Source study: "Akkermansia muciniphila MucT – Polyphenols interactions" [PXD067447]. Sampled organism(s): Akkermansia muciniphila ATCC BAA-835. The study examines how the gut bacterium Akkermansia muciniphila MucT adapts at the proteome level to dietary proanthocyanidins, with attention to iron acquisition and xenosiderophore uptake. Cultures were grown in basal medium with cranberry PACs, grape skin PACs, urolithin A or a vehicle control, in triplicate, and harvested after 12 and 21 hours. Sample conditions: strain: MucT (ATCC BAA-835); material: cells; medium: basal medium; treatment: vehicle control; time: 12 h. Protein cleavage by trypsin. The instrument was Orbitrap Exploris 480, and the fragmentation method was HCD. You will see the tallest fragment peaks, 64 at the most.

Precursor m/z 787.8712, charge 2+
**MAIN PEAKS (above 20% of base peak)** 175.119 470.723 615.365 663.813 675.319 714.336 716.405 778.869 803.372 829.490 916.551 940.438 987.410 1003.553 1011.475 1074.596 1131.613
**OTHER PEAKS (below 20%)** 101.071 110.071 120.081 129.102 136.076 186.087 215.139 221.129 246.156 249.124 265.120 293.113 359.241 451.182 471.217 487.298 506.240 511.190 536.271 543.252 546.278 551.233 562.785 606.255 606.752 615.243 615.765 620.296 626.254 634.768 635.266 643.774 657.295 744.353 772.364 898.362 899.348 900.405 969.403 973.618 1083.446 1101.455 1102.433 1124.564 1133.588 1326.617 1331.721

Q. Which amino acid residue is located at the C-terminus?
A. Residue: arginine (R).

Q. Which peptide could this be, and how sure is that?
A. FTSDLAHQEWNAR - 0.99

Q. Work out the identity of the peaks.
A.
- 940.438: y(7)
- 1011.475: y(8)
- 803.372: y(6)
- 663.813: y(11)^2+
- 175.119: y(1)
- 470.723: y(7)^2+
- 675.319: y(5)
- 714.336: y(12)^2+
- 778.869: p-H2O^2+
- 246.156: y(2)
- 110.071: imm. H
- 1326.617: y(11)
- 546.278: y(4)
- 101.071: imm. Q
- 562.785: y(9)^2+
- 451.182: b(4)
- 221.129: a(2)
- 120.081: imm. F
- 249.124: b(2)
- 1124.564: y(9)
- 772.364: b(7)
- 506.240: y(8)^2+
- 620.296: y(10)^2+
Probably mixed in: EYIHNSGDANQGASSITQQLAR, charge 3, m/z 787.38; its peaks: b(2) 293.113, y(3) 359.241, y(4) 487.298, b(4) 543.252, b(5) 657.295, y(6) 716.405, y(7) 829.490, b(9) 987.410, y(9) 1003.553, y(10) 1074.596, b(10) 1101.455, y(11) 1131.613